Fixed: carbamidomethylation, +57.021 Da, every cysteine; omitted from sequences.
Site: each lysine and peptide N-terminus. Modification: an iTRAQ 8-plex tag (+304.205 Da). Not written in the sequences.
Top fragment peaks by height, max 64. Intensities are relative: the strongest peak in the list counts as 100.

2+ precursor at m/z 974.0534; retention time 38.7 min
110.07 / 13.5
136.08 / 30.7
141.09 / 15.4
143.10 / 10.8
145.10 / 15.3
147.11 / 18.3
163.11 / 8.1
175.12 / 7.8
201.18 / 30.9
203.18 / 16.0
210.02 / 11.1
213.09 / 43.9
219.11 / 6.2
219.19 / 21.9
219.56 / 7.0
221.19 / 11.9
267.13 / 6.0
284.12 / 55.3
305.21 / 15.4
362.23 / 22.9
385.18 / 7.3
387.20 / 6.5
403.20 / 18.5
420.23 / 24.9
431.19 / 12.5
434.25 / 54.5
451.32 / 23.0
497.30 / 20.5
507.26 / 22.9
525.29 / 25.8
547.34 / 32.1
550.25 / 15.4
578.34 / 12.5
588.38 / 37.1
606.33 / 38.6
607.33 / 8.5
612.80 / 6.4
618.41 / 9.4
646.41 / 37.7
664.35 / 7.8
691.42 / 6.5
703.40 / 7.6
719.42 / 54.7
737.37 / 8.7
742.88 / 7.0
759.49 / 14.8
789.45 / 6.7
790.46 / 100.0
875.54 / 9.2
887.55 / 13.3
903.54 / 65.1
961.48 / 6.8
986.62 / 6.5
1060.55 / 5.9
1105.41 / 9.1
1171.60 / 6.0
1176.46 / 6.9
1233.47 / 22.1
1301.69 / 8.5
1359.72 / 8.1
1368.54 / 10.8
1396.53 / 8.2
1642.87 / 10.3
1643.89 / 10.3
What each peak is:
451.32 y1
588.38 y2
703.40 y3
961.48 y5
1060.55 y6
1301.69 y8
434.25 b1
547.34 b2
646.41 b3
759.49 b4
887.55 b5
986.62 b6
1359.72 b9
1171.60 y7-NH3
618.41 a3
110.07 imm. H
Possible sequences:
* ELVLQVEEDHK - confident, 99%
Monoisotopic mass: 1946.0934 Da; Error: -0.6 ppm; Bond coverage: 9 of 10; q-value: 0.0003; Species: Penaeus vannamei; Stretches of unproven order: none

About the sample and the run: The sample material stems from Penaeus vannamei. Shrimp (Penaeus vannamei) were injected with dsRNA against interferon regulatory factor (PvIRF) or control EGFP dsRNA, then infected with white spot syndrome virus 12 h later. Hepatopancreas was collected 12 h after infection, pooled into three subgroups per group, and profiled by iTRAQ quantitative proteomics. Recorded for this sample: material: hepatopancreas; treatment: white spot syndrome virus infection; time: 12 h post infection. Protease for the digest: trypsin. Instrument: Q Exactive HF.